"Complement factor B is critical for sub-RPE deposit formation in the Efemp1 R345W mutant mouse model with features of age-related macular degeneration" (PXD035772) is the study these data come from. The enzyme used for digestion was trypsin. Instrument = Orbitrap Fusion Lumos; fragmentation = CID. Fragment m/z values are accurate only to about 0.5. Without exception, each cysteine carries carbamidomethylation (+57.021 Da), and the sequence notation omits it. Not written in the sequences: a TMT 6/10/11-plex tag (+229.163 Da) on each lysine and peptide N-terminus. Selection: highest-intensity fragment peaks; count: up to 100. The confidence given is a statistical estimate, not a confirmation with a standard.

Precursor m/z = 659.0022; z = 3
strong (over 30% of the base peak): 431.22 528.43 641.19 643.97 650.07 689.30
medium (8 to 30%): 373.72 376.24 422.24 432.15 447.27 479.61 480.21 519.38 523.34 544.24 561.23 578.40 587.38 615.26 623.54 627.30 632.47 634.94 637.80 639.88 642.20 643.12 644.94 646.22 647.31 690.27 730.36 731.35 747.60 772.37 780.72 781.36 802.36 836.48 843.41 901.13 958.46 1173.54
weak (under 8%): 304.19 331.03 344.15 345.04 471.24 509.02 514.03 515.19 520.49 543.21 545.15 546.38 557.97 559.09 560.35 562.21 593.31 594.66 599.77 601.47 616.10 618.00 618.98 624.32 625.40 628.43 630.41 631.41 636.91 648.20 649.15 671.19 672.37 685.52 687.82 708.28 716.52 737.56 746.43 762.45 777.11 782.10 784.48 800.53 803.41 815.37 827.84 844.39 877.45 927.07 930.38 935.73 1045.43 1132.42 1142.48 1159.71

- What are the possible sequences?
  NSLADLDSQLQEQER
Probability: 99%
Next best: none found

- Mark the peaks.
  304.19 y2, 432.15 y3, 561.23 y4, 689.30 y5, 802.36 y6, 930.38 y7, 1132.42 y9, 623.54 y10++, 344.15 b1, 431.22 b2, 544.24 b3, 615.26 b4, 730.36 b5, 843.41 b6, 958.46 b7, 480.21 b7++, 1045.43 b8, 523.34 b8++, 1173.54 b9, 587.38 b9++, 643.97 b10++, 772.37 b12++, 836.48 b13++, 901.13 b14++, 543.21 y4-H2O, 578.40 b9-H2O++, 634.94 b10-H2O++, 545.15 b3 iso1, 562.21 y4 iso1, 616.10 b4 iso1, 690.27 y5 iso1, 731.35 b5 iso1, 803.41 y6 iso1, 844.39 b6 iso1

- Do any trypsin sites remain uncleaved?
  No site was missed.

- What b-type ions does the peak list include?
  b1, b2, b3, b4, b5, b6, b7, b8, b9, b10, b12, b13 and b14.